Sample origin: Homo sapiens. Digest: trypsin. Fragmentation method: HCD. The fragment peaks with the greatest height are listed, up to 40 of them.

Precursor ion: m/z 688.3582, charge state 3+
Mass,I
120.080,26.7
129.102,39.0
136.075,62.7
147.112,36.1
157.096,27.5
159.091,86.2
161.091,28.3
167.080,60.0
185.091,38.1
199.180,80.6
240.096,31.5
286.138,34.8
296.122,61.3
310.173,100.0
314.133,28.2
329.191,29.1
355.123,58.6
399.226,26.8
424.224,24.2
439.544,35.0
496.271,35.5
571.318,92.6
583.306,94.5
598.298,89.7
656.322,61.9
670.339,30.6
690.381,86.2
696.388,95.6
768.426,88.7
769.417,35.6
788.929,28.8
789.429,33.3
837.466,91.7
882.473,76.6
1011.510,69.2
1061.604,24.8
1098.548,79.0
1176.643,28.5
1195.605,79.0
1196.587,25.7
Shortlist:
* IIEQDAVVPSEWLSSVYK: tentative
* IIEQDGIVPSEWLSSVYK: doubtful
The fragments do not clearly separate these candidates.
Measured neutral mass: 2062.053 Da
Peak annotations under the best match:
m/z 129.102: y1-H2O
m/z 136.075: imm Y
m/z 147.112: y1
m/z 157.096: internal-PS-CO
m/z 159.091: imm W
m/z 167.080: internal-PS-H2O
m/z 185.091: internal-PS
m/z 199.180: a2
m/z 286.138: internal-DAV
m/z 296.122: internal-PSE-H2O
m/z 310.173: y2
m/z 314.133: internal-PSE
m/z 496.271: y4
m/z 583.306: y5
m/z 598.298: y10²⁺
m/z 670.339: b6
m/z 696.388: y6
m/z 769.417: b7
m/z 882.473: y7
m/z 1011.510: y8
m/z 1098.548: y9
m/z 1195.605: y10